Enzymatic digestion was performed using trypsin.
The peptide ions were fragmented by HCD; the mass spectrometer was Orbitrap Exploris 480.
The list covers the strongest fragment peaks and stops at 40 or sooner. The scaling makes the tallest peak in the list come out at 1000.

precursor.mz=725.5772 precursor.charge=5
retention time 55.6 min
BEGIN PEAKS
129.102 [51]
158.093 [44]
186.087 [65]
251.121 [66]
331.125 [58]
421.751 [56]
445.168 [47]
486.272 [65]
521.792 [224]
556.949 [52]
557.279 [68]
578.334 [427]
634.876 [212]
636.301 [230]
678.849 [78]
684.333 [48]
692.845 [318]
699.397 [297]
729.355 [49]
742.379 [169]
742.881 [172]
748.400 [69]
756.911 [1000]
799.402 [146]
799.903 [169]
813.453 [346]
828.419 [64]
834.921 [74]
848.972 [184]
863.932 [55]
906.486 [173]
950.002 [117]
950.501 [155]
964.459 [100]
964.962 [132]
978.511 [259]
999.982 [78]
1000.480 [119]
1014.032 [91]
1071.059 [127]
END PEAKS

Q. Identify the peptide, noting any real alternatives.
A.
  MFKANHVWEQLVNAGSDAIDEIIAEASKPRQR, probability 99%

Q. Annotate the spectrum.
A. y7++ = 421.75, y8++ = 486.27, y9++ = 521.79, y10++ = 578.33, y11++ = 634.88, y12++ = 699.40, y13++ = 756.91, y14++ = 813.45, y15++ = 848.97, y16++ = 906.49, y17++ = 950.00, y18++ = 978.51, y19++ = 1014.03, y20++ = 1071.06, b6+ = 729.36, b7+ = 828.42, b10++ = 636.30, b11++ = 692.85, b12++ = 742.38, b13++ = 799.40, b14++ = 834.92, b14+++ = 556.95, b17++ = 964.46, b18++ = 999.98, y1-NH3+ = 158.09, y13-NH3++ = 748.40, b11-NH3++ = 684.33, a2+ = 251.12, internal-AN = 186.09, internal-AGSD = 331.13, b14+++ isotope = 557.28, b12++ isotope = 742.88, b13++ isotope = 799.90, y17++ isotope = 950.50, b17++ isotope = 964.96, b18++ isotope = 1000.48

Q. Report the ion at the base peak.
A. The peak at m/z 756.911 is the ion y13++, which here means the last 13 residues (DEIIAEASKPRQR), charge 2+.

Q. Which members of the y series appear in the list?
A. y7, y8, y9, y10, y11, y12, y13, y14, y15, y16, y17, y18, y19 and y20.